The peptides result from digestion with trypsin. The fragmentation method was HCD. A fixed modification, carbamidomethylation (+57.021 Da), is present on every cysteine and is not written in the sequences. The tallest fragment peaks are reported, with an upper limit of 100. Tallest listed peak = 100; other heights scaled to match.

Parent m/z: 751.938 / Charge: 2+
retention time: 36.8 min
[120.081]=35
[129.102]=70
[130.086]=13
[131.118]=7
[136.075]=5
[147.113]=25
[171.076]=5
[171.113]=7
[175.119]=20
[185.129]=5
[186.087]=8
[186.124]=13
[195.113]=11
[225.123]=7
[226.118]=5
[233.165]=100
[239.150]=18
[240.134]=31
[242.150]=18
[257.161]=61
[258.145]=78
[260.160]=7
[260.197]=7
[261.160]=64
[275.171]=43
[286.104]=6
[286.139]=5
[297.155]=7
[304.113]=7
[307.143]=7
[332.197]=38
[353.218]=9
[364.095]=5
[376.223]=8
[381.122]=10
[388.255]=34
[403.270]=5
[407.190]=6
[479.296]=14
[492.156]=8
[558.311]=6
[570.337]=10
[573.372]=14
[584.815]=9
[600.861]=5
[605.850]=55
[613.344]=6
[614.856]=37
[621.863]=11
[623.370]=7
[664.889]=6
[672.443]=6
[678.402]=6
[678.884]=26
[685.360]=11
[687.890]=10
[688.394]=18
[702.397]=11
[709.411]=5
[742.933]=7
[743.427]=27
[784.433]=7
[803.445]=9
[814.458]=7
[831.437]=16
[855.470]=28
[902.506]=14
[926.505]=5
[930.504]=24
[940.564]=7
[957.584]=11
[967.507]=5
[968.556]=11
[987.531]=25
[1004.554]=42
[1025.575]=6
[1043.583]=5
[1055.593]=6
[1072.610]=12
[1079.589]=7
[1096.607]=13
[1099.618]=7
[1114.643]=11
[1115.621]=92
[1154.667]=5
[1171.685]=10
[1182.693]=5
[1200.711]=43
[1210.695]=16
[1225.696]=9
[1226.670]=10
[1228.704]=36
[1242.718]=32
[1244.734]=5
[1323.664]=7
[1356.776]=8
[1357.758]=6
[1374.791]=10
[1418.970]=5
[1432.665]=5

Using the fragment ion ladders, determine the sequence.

Taking the precursor at m/z 751.938 with its charge of 2+, we get a neutral mass of 1501.861 Da.

Reading the y ions from the C-terminus, with water plus a proton (19.018) as the start:
y1 147.113: +128.095 = K
y2 275.171: +128.058 = Q
y3 388.255: +113.084 = L/I
y5 573.372: +185.117 = a gap that fits G + K (order open)
y6 672.443: +99.071 = V
y8 957.584: +285.141 = a gap that fits E + R, or V + W (order open)
y9 1072.610: +115.026 = D
y10 1171.685: +99.075 = V
y11 1242.718: +71.033 = A
Interval from the last y ion to the full peptide (MH+): 260.15 = a gap that fits F + L/I (order open)

b ions read from the N-terminal end; the starting point is a proton (1.007):
b2 261.160: +260.153 = a gap that fits F + L/I (order open)
b3 332.197: +71.037 = A
b(n) 702.397: +370.200 = a gap, left open
b(n) 831.437: +129.040 = E
b(n) 930.504: +99.067 = V
b(n) 987.531: +57.027 = G
b(n) 1115.621: +128.090 = K
b(n) 1228.704: +113.083 = L/I
Last b ion to MH+ minus water: 256.15 = a gap that fits K + Q (order open)

The complement of y 957.584 lies 156.11 from b 702.397: R

Result: <260.153>AVDREVGKLQK, incomplete where a mass is shown. Mass does not tell L from I, so L stands for either.

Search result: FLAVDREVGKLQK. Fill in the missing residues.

260.153: FL, 260.152 by calculation
Peptide mass: 1501.862 Da (calculated).

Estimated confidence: secure
Annotation: y1 at 147.113, y2 at 275.171, y3 at 388.255, y5 at 573.372, y6 at 672.443, y8 at 957.584, y8²⁺ at 479.296, y9 at 1072.610, y10 at 1171.685, y11 at 1242.718, y11²⁺ at 621.863, y12²⁺ at 678.402, b2 at 261.160, b3 at 332.197, b6 at 702.397, b7 at 831.437, b8 at 930.504, b9 at 987.531, b10 at 1115.621, b10²⁺ at 558.311, b11 at 1228.704, b11²⁺ at 614.856, b12²⁺ at 678.884, y1-H2O at 129.102, y1-NH3 at 130.086, y2-H2O at 257.161, y2-NH3 at 258.145, y8-NH3 at 940.564, y9-NH3 at 1055.593, y11-NH3 at 1225.696, y11-NH3²⁺ at 613.344, b6-NH3 at 685.360, b11-H2O at 1210.695, b11-H2O²⁺ at 605.850, a2 at 233.165, a7 at 803.445, a8 at 902.506, a11 at 1200.711, parent-H2O²⁺ at 742.933, parent-NH3²⁺ at 743.427, AV internal at 171.113, LA internal at 185.129, GK internal at 186.124, LQ internal at 242.150, AVD internal at 286.139, imm F at 120.081